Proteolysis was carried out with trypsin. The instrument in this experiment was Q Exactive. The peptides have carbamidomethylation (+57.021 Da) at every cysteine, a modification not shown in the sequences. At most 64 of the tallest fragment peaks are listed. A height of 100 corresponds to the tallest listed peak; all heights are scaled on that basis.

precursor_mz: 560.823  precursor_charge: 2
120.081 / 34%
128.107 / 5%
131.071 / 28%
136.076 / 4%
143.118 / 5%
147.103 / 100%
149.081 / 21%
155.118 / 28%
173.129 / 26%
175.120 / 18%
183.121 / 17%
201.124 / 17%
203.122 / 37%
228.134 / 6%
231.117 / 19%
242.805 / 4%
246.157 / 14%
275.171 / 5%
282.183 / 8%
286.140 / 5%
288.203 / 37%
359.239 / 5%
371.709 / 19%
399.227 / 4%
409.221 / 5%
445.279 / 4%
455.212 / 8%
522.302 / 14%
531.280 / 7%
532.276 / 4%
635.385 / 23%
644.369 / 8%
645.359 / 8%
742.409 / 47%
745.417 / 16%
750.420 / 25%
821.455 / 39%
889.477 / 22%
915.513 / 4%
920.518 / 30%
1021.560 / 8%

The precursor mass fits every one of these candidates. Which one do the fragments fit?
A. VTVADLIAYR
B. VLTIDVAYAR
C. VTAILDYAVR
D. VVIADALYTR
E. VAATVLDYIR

A, which is VTVADLIAYR.

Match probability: 99%
What each peak is: 175.12 y1, 409.22 y3, 522.30 y4, 635.39 y5, 750.42 y6, 821.46 y7, 920.52 y8, 1021.56 y9, 201.12 b2, 282.18 b3-H2O, 173.13 a2, 286.14 int VAD, 399.23 int VADL, 136.08 imm(Y)
Likely interfering peptide: VMFPIEDLR, 2+, precursor 560.30. Ions: 231.12 b2, 288.20 y2, 532.28 y4, 645.36 y5, 742.41 y6, 889.48 y7